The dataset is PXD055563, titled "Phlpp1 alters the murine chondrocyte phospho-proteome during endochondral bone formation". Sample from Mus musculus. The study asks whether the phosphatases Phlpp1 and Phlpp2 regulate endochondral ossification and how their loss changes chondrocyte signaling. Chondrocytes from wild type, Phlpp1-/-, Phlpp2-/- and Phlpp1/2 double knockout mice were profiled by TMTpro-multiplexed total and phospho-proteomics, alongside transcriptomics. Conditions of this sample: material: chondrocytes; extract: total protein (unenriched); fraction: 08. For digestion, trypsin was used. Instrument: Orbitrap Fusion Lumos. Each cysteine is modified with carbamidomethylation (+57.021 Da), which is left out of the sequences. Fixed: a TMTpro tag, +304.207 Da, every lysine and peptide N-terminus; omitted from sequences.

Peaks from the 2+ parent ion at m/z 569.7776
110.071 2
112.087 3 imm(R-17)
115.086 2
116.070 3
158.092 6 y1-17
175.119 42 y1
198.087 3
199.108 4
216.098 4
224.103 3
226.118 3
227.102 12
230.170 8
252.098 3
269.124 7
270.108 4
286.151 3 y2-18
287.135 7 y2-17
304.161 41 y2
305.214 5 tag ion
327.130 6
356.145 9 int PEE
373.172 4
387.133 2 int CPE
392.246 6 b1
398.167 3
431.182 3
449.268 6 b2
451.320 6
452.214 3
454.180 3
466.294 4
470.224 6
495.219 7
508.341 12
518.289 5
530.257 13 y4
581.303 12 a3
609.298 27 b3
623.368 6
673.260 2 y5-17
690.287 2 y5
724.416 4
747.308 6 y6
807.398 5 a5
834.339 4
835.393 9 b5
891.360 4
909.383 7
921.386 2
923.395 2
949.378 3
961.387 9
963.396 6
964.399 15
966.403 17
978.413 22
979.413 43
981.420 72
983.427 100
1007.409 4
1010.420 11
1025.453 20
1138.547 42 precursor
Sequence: SGCPEER
P(correct): 99%
PTMs: only the fixed ones | Elemental formula: C39[13C]7H76N12[15N]2O17S | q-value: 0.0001 | Protein: Rab3 GTPase-activating protein catalytic subunit (Rab3gap1, Q80UJ7) | Species: Mus musculus | Neutral mass: 1137.541 Da